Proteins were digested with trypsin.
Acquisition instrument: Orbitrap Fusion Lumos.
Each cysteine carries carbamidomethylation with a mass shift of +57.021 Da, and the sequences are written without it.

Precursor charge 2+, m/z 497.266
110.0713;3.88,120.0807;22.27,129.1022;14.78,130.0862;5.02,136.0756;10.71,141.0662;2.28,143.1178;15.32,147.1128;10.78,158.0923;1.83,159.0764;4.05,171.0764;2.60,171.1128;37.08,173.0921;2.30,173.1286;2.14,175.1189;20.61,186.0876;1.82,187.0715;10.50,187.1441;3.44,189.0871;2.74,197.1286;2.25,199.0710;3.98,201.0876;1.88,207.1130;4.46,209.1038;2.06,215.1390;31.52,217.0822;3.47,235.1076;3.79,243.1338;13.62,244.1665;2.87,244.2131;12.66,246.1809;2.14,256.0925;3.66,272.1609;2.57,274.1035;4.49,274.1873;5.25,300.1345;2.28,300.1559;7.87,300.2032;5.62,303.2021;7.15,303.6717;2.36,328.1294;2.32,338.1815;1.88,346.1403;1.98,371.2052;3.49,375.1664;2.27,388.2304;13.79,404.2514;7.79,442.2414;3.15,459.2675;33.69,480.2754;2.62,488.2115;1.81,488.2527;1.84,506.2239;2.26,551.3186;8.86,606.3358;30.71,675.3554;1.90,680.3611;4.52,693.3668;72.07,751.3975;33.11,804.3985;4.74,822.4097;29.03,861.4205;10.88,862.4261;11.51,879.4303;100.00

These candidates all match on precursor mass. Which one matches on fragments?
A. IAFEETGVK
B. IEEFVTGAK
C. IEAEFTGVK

C, that is, IEAEFTGVK.

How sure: very high, 99%
What each peak is:
120.0807,F immonium
129.1022,y1-H2O
130.0862,y1-NH3
147.1128,y1
215.1390,a2
243.1338,b2
246.1809,y2
303.2021,y3
404.2514,y4
551.3186,y5
680.3611,y6
751.3975,y7
862.4261,y8-H2O
Looks chimeric with: LGESFANVR (2+, m/z 496.76): b2 171.1128, y1 175.1189, y2 274.1873, b3 300.1559, y3 388.2304, y4 459.2675, y5 606.3358, y6 693.3668, y7 822.4097, y8 879.4303